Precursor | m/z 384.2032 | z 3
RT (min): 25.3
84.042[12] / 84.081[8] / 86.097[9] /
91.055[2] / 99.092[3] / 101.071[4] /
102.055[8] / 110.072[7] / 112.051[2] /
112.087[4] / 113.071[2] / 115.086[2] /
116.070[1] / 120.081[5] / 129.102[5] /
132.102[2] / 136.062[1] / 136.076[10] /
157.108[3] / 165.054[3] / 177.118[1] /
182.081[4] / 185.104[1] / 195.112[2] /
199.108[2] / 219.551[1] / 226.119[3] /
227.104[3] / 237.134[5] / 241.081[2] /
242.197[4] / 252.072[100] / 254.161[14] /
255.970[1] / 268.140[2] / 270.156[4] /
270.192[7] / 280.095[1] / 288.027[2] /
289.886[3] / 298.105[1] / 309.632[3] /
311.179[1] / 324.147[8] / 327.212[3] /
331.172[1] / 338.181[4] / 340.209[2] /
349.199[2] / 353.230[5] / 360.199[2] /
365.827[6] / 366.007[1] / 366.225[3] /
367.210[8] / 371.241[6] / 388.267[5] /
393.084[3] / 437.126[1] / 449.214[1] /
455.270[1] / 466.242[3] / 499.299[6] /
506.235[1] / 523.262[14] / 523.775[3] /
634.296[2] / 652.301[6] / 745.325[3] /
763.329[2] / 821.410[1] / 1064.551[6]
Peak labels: {"y1 +Y": 182.081, "y2 +R": 338.181, "y3 +Q": 466.242, "y4 +G": 523.262, "y5 +E": 652.301, "b2 +RI": 270.192, "b3 +T": 371.241, "b4 +Q": 499.299, "y3-NH3": 449.214, "y4-NH3": 506.235, "y5-H2O": 634.296, "y6-NH3": 763.329, "b3-H2O": 353.230, "b3-H2O(2+)": 177.118, "a2": 242.197, "imm. L/I": 86.097, "imm. Q": 101.071, "imm. E": 102.055, "imm. R-NH3": 112.087, "imm. Y": 136.076}
Proposed peptides: {"RITQEGQRY": "99%"}
Chemical formula: C48H79N17O16
Precursor mass error: -1.1 ppm
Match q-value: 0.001
Stretches of unproven order: R1-I2

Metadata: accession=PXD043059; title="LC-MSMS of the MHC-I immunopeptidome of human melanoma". The material is from Homo sapiens. Sample details: extract: MHC class I immunoprecipitated peptides. The experiment did not involve protease digestion of the sample. The data come from orbitrap.